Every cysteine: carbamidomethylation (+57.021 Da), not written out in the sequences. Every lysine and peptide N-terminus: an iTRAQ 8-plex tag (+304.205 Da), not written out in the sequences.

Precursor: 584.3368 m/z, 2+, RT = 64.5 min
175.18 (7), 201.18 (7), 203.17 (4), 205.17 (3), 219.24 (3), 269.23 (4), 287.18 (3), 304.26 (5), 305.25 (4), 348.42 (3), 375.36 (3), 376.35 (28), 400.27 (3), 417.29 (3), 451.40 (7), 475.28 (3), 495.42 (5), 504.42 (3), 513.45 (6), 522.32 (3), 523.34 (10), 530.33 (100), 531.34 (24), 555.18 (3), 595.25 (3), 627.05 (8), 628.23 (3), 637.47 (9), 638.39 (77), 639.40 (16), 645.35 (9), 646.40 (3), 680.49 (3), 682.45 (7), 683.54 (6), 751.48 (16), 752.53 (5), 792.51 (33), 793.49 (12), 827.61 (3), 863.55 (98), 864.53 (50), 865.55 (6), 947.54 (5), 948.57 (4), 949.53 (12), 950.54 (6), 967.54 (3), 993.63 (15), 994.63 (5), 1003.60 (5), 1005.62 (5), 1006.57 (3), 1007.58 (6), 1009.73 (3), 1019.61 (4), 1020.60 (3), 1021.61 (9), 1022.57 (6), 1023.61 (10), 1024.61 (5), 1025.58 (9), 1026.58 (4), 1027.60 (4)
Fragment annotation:
175.18  y1 +R
304.26  y2 +E
417.29  y3 +I
530.33  y4 +L
645.35  y5 +D
792.51  y6 +F
376.35  b1 +A
523.34  b2 +F
638.39  b3 +D
751.48  b4 +L
993.63  b6 +IE
287.18  y2-NH3
400.27  y3-NH3
495.42  a2
531.34  y4 M+1
639.40  b3 M+1
646.40  y5 M+1
752.53  b4 M+1
793.49  y6 M+1
994.63  b6 M+1
Peptide call: AFDLIER
Assignment confidence: 99%
Mods: only the fixed ones
Monoisotopic mass: 1166.6602 Da
Bonds covered: 6 of 6
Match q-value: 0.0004
Order taken from the database: none

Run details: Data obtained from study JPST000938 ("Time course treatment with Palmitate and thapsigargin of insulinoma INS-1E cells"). The sample analysed here came from Rattus rattus. The sample: material: INS-1E insulinoma cells; strain: INS-1E. The peptides come from proteins digested with trypsin. The peptide ions were fragmented by CID; the mass spectrometer was LTQ Orbitrap Velos. Fragments were measured at unit resolution, so match them within 0.5 m/z.